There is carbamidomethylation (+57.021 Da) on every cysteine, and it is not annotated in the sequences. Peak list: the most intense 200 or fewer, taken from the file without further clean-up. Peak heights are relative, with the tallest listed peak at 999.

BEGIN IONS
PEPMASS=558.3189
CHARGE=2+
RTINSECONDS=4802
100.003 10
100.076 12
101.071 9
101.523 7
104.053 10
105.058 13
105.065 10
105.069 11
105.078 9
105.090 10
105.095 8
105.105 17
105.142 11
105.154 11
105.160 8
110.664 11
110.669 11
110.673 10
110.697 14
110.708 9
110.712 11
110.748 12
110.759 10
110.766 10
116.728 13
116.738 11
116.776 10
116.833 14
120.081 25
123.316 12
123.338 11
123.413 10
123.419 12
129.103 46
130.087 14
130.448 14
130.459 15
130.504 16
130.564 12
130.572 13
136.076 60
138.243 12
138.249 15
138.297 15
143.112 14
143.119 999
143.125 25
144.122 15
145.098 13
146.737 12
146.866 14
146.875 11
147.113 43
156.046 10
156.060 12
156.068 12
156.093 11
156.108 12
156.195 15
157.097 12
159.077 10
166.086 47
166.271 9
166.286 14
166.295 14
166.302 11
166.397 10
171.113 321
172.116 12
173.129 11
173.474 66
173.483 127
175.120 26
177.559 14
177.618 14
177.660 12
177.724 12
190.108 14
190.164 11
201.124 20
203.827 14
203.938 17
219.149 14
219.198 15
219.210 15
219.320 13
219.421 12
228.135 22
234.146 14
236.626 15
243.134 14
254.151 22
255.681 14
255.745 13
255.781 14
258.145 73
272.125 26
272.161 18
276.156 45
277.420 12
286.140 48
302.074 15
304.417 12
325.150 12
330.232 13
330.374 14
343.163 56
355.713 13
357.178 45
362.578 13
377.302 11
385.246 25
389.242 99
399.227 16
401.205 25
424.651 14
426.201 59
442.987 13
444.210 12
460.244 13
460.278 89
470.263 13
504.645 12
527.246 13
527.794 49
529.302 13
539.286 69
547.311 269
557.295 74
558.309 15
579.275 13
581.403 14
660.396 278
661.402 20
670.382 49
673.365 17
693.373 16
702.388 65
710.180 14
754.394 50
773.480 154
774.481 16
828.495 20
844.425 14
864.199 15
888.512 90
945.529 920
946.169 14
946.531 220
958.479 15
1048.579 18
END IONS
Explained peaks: y1+ +K (147.113) | y2+ +E (276.156) | y3+ +L (389.242) | y4+ +A (460.278) | y5+ +S (547.311) | y6+ +L (660.396) | y7+ +I (773.480) | y8+ +D (888.512) | y9+ +G (945.529) | b2+ +AV (171.113) | b3+ +G (228.135) | b4+ +D (343.163) | y1-H2O+ (129.103) | y1-NH3+ (130.087) | y2-H2O+ (258.145) | y5-H2O+ (529.302) | b4-H2O+ (325.150) | a2+ (143.119) | int(VG) (157.097) | int(SA) (159.077) | int(LS-CO) (173.129) | int(LS) (201.124) | int(LE) (243.134) | int(LSA-H2O) (254.151) | int(VGD) (272.125) | int(LSA) (272.161) | int(GDI) (286.140) | int(ILSA) (385.246) | int(GDIL) (399.227) | int(SALE) (401.205) | a2+ M+1 (144.122) | b2+ M+1 (172.116) | y6+ M+1 (661.402) | y7+ M+1 (774.481) | y9+ M+1 (946.531)
Candidate sequences: {"AVGDILSALEK": "high"}
Modified residues: none
Molecular formula: C49H86N12O17
Theoretical neutral mass: 1114.6234 Da
Precursor mass error: -0.1 ppm
Share of listed intensity explained: 66%
From protein: Polyribonucleotide nucleotidyltransferase (pnp, Q72ER6)
Location: 299-309

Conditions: The biological material was derived from Nitratidesulfovibrio vulgaris str. Hildenborough. Recorded for this sample: strain: Hildenborough DSM 644; material: whole cell pellet; treatment: no sulfamethoxazole; dose: 0 µM; medium: hydrogen, acetate, sulfate; time: day 31, late stationary phase; extract: tryptic digest of crude extract. Enzyme used for proteolysis: trypsin. The spectra come from Orbitrap Fusion, and fragmentation was by HCD.